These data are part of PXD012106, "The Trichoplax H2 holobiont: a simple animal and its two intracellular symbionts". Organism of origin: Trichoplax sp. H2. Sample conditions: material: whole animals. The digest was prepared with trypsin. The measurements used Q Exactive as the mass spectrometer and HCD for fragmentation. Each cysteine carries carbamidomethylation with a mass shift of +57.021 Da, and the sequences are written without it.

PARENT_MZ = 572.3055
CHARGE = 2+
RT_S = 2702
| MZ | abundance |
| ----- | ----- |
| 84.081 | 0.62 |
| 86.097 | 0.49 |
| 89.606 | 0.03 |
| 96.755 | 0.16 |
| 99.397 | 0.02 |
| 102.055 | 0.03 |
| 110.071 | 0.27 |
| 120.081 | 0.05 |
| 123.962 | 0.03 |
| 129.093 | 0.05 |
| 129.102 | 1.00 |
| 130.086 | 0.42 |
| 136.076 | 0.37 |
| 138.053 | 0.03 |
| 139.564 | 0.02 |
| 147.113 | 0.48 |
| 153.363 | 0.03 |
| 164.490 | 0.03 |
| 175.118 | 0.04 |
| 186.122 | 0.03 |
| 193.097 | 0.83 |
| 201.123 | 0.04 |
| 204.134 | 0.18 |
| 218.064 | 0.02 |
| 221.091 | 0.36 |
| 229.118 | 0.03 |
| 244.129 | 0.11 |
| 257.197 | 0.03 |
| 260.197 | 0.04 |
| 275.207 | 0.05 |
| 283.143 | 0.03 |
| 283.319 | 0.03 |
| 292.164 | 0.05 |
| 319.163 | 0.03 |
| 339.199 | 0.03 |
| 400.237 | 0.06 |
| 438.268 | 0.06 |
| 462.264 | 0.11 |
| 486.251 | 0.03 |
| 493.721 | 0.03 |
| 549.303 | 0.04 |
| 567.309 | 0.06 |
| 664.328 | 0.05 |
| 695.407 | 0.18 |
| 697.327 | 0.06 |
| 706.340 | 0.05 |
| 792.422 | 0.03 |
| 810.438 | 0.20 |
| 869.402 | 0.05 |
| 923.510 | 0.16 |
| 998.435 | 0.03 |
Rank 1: GYLDKEYKK
P(correct): 99%
Competing matches: none
Chemical formula: C53H82N12O16; Precursor error: -0.6 ppm; Intensity explained: 81%; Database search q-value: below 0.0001; Precursor neutral mass: 1142.596 Da
Identified fragments: y1-H2O = 129.102; a2 = 193.097; immonium K-NH3 = 84.081; immonium L/I = 86.097; y1 = 147.113; y1-NH3 = 130.086; immonium Y = 136.076; b2 = 221.091; y6 = 810.438; y5 = 695.407; y7 = 923.510; y7 2+ = 462.264; int DK = 244.129; y3 = 438.268; y4 = 567.309; b6 = 706.340; b7 = 869.402; int YK = 292.164; y2 = 275.207; int LD-CO = 201.123; y4-H2O = 549.303; int LDKE = 486.251; int LD = 229.118; y6-H2O = 792.422; immonium E = 102.055; y2-H2O = 257.197; y5-H2O 2+ = 339.199